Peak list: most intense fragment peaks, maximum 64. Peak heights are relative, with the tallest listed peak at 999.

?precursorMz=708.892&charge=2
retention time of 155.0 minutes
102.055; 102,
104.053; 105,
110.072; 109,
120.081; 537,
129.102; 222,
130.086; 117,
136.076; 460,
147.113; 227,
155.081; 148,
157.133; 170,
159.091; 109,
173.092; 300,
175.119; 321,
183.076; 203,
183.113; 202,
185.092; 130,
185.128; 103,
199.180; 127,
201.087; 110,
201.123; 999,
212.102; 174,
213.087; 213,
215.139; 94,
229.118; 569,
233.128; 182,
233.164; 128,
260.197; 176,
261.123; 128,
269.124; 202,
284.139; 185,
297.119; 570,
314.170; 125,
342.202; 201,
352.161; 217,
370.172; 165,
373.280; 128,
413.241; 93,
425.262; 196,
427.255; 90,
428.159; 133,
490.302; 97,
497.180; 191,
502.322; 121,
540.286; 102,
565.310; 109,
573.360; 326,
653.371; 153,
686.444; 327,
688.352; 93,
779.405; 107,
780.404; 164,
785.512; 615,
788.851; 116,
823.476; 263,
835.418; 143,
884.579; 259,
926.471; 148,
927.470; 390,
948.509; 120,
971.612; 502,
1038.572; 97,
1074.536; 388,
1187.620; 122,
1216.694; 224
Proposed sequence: EAGGMSVVIAQ[+0.9840]LLK, probability 99%
Mods: deamidation on Q11 | Elemental formula: C62H109N15O20S | Calculated mass: 1415.7694 Da | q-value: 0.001 | Neutral mass: 1415.769 Da | Order not shown by the fragments: E1-A2, G3-M5
What each peak is:
102.055 a1
104.053 imm(M)
129.102 y1-H2O
130.086 y1-NH3
147.113 y1
173.092 a2
183.076 b2-H2O
201.087 b2
260.197 y2
297.119 b4-H2O
314.170 internal-IAQ[+0.9840]
373.280 y3
413.241 internal-VIAQ[+0.9840]
427.255 internal-IAQ[+0.9840]L
428.159 b5-H2O
502.322 y4
573.360 y5
686.444 y6
785.512 y7
884.579 y8
971.612 y9
1216.694 y12

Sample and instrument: Sample conditions: organism: microbial mat metagenome (Epsilon- and Gammaproteobacteria); material: filamentous microbial biofilm; setting: shallow-water marine gas vent, about 3 m depth; extract: total protein, Laemmli buffer and urea, in-gel trypsin digest; method: label-free nanoLC-MS/MS, C18, Q Exactive HF, data-dependent acquisition. The digesting enzyme was trypsin.